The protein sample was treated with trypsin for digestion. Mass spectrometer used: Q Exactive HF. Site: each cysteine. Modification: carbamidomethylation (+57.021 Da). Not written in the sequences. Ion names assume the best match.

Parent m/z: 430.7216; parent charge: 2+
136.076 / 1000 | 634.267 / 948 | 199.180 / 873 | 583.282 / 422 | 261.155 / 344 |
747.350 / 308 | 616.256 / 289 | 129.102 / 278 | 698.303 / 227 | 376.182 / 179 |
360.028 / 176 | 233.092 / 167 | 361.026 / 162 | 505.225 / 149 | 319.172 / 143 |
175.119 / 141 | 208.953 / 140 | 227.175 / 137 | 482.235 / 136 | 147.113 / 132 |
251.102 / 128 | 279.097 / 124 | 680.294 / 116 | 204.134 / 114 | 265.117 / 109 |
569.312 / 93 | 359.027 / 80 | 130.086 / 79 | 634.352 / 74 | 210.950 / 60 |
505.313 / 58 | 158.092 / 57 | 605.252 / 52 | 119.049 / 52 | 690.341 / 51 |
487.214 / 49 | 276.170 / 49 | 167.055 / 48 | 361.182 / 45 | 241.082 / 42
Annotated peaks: 147.113 [y1] | 204.134 [y2] | 261.155 [y3] | 376.182 [y4] | 505.225 [y5] | 634.267 [y6] | 747.350 [y7] | 227.175 [b2] | 129.102 [y1-H2O] | 130.086 [y1-NH3] | 487.214 [y5-H2O] | 616.256 [y6-H2O] | 199.180 [a2]
Putative IDs:
* LIEEDGGK	almost certain, 99%
Modifications: none
Elemental formula: C36H61N9O15
Calculated monoisotopic mass: 859.4287 Da
Explained intensity: 50%
Bond coverage: 7 of 7
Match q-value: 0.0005
Order not shown by the fragments: none